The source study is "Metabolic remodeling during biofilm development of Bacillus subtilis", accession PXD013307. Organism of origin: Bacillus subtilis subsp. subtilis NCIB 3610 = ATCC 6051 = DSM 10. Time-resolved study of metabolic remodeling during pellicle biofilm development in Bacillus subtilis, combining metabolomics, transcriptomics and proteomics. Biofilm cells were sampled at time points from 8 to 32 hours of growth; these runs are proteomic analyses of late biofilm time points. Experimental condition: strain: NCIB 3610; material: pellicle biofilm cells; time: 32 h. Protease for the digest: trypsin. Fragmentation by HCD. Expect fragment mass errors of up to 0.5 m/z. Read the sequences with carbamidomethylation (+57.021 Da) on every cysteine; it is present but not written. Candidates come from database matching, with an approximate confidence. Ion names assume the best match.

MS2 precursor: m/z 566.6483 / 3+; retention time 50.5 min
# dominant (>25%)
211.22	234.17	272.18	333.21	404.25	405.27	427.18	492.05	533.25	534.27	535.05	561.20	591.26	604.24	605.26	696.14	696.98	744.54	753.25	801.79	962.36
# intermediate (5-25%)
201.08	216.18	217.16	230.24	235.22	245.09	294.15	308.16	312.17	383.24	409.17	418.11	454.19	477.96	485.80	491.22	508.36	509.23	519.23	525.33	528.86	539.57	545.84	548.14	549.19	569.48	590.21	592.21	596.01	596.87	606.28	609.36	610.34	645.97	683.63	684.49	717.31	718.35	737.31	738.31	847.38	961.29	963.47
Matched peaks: 234.17 y2 +SK | 333.21 y3 +V | 404.25 y4 +A | 533.25 y5 +E | 604.24 y6 +A | 717.31 y7 +I | 596.01 y11 2+ | 696.14 y13 2+ +TV | 534.27 y15 3+ +PL | 308.16 b3 +PPL | 409.17 b4 +T | 508.36 b5 +V | 609.36 b6 +T | 427.18 b8 2+ +KD | 491.22 b9 2+ +E | 683.63 b13 2+ | 216.18 y2-H2O
Shortlist: {"PPLTVTKDEIAEAVSK": "99%"}
Modifications: none
Molecular formula: C75H128N18O26
Monoisotopic mass: 1696.9247 Da
Precursor error: -1.0 ppm
Backbone bonds with an ion: 12 of 15
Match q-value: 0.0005
From protein: Acetylornithine aminotransferase (argD, P36839)
Measured neutral mass: 1696.923 Da
Residues the ladder does not order: P2-L3, K7-D8, S15-K16